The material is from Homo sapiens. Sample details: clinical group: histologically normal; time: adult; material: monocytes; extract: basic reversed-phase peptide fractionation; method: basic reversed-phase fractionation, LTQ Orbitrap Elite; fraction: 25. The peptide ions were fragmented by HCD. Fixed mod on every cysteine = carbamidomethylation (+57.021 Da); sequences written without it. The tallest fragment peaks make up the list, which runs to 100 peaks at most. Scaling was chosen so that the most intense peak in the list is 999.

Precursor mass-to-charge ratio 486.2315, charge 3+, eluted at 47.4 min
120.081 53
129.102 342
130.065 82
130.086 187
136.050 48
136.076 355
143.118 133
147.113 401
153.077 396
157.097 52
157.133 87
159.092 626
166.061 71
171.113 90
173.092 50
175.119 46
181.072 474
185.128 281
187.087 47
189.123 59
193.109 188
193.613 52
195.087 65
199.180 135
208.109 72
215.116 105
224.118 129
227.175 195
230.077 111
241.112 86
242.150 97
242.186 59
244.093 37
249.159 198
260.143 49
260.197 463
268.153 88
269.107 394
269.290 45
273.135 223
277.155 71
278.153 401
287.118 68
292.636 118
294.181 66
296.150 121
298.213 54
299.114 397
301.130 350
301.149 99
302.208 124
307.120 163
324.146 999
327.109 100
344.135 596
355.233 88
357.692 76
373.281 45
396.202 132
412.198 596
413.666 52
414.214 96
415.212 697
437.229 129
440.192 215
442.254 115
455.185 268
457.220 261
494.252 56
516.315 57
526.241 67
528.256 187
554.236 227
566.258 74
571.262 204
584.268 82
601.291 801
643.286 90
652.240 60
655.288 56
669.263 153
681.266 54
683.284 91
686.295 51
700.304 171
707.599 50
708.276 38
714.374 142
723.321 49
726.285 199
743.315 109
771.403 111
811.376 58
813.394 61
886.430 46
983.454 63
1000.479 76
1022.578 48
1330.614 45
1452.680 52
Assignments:
* 147.113 = y1
* 278.153 = y2
* 415.212 = y3
* 208.109 = y3(2+)
* 601.291 = y4
* 301.149 = y4(2+)
* 714.374 = y5
* 357.692 = y5(2+)
* 771.403 = y6
* 886.430 = y7
* 181.072 = b1
* 344.135 = b2
* 457.220 = b3
* 571.262 = b4
* 686.295 = b5
* 743.315 = b6
* 129.102 = y1-H2O
* 130.086 = y1-NH3
* 260.143 = y2-H2O
* 584.268 = y4-NH3
* 292.636 = y4-NH3(2+)
* 554.236 = b4-NH3
* 669.263 = b5-NH3
* 726.285 = b6-NH3
* 153.077 = a1
* 143.118 = GL-CO internal
* 171.113 = GL internal
* 230.077 = ND internal
* 241.112 = HM-CO internal
* 249.159 = YL-CO internal
* 269.107 = HM internal
* 277.155 = YL internal
* 296.150 = WH-CO internal
* 324.146 = WH internal
* 437.229 = LWH internal
* 455.185 = WHM internal
* 494.252 = GLWH internal
* 136.076 = immonium Y
* 159.092 = immonium W
Suggested sequence: (carb)-HYLNDGLWHMK
Conf.: 99%
Modified residues: carbamylation on the N-terminus | Elemental formula: C66H93N19O17S | Monoisotopic mass: 1455.6718 Da | Precursor error: +0.6 ppm | Matched intensity: 59% | Backbone bonds with an ion: 10 of 10 | Neutral mass: 1455.673 Da | Order not shown by the fragments: none